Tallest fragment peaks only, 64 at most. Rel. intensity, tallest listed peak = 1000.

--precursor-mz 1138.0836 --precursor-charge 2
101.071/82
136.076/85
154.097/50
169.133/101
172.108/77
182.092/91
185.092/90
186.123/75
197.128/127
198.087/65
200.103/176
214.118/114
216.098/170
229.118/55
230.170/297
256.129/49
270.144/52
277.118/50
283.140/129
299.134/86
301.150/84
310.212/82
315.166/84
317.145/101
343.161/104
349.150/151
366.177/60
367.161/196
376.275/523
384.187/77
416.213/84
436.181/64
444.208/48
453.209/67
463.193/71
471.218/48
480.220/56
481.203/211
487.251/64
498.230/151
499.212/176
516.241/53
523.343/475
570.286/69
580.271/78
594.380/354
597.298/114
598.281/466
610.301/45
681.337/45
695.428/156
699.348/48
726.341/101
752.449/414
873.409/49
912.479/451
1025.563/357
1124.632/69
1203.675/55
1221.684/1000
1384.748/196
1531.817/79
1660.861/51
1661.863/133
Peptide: QATTNVEFYPVLC(+57.02)GTAFK(+229.16) (prob. 99%)
Elemental formula: C101[13C]4H160N23[15N]O30S
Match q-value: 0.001
Protein match: Elongation factor G (fusA, P68790)
Protein positions: 246-263
Species: Staphylococcus aureus
Observed mass: 2274.153 Da
Peak assignments:
y1 +K(+229.16)	376.275
y2 +F	523.343
y3 +A	594.380
y4 +T	695.428
y5 +G	752.449
y6 +C(+57.02)	912.479
y7 +L	1025.563
y8 +V	1124.632
y9 +P	1221.684
y10 +Y	1384.748
y11 +F	1531.817
y12 +E	1660.861
b2 +QA	200.103
b3 +T	301.150
b5 +TN	516.241
y9-H2O	1203.675
b2-H2O	182.092
b3-H2O	283.140
b4-H2O	384.187
b5-H2O	498.230
b5-NH3	499.212
b6-H2O	597.298
b6-NH3	598.281
b7-H2O	726.341
b8-H2O	873.409
a1	101.071
a2	172.108
int PV-CO	169.133
int NV-CO	186.123
int PV	197.128
int TN-H2O	198.087
int NV	214.118
int TN	216.098
int VE	229.118
int EF	277.118
int TTN-H2O	299.134
int PVL	310.212
int TNV	315.166
int TTN	317.145
int NVE	343.161
int TTNV	416.213
int TNVE	444.208
immonium Y	136.076
whole tag	230.170

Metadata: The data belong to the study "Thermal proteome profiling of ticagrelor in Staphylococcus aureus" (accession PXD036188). This one is from Staphylococcus aureus. Recorded for this sample: tmt mix: ticagrelor doses and temperatures (2D thermal proteome profiling). Digestion protease: trypsin. Tandem mass spectra were obtained on Q Exactive.